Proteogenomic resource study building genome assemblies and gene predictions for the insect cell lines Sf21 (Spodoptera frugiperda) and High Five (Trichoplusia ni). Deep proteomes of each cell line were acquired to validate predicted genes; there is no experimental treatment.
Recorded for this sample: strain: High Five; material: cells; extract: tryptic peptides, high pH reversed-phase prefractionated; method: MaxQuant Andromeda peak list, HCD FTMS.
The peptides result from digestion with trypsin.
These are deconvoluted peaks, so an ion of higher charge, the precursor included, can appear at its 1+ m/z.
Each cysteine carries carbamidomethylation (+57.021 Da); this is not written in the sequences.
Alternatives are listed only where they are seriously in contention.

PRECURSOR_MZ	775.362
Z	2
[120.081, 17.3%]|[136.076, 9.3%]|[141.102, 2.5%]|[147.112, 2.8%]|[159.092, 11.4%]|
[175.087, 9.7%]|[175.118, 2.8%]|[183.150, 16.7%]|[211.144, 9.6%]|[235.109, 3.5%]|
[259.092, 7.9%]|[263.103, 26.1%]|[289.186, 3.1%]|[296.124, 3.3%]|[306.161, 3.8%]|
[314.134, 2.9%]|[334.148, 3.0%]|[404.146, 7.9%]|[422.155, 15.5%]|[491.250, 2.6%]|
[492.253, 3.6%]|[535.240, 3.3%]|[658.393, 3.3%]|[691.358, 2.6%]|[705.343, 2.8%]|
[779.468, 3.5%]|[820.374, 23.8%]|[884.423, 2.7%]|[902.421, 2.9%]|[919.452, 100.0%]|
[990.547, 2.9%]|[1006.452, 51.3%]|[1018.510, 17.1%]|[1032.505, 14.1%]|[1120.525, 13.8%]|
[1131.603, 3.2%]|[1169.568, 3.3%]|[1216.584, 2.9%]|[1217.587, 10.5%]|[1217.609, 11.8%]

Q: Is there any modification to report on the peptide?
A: The answer is no.

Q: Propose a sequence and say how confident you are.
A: FDAPLWDDVSDAAK
Estimated confidence: 99%

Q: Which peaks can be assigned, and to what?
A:
F immonium	120.08
y1+	147.11
W immonium	159.09
a2+	235.11
b2+	263.10
y3+	289.19
y5+	491.25
y7+	705.34
y8+	820.37
y9+	1006.45
y11+	1216.58

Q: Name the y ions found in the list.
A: y1, y3, y5, y7, y8, y9 and y11.